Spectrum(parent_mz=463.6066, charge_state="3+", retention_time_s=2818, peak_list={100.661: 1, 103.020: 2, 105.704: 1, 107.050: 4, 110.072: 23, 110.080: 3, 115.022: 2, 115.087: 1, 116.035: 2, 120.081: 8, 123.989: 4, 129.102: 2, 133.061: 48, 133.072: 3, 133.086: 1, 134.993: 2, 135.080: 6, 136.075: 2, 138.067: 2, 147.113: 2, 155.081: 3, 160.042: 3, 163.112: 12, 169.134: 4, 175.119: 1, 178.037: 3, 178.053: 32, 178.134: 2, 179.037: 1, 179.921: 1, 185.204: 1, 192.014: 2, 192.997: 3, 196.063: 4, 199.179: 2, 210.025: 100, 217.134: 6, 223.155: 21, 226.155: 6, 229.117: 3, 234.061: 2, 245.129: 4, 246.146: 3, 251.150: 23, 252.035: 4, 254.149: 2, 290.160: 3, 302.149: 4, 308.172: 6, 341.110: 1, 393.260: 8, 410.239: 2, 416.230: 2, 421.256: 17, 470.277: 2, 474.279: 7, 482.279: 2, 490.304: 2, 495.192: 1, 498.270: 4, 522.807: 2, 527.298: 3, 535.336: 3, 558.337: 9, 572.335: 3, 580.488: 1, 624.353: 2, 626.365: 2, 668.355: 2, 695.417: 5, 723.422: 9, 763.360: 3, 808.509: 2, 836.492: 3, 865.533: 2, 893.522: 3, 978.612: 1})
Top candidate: HLGIPKPFGPVIN (0.99)
Chemical formula: C67H105N17O15; Mass error: +0.3 ppm; Share of listed intensity explained: 40%; Protein match: Protein-arginine deiminase type-4 (PADI4, Q9UM07); Protein positions: 595-607; Protein's organism: Homo sapiens; Residues whose order the peaks leave open: P5-G9
Matched peaks: imm H = 110.072; y1-NH3 = 116.035; imm F = 120.081; y1 = 133.061; a2 = 223.155; y2-NH3 = 229.117; y2 = 246.146; b2 = 251.150; int. GPV = 254.149; b3-H2O = 290.160; int. PFG = 302.149; b3 = 308.172; a4 = 393.260; b4 = 421.256; int. PKPF = 470.277; b9++ = 474.279; int. PFGPV = 498.270; b10++ = 522.807; int. PKPFG = 527.298; b11++ = 572.335; int. PKPFGP = 624.353; y12++ = 626.365

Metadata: The digesting enzyme was trypsin. Precursors were fragmented using HCD; instrument: Q Exactive.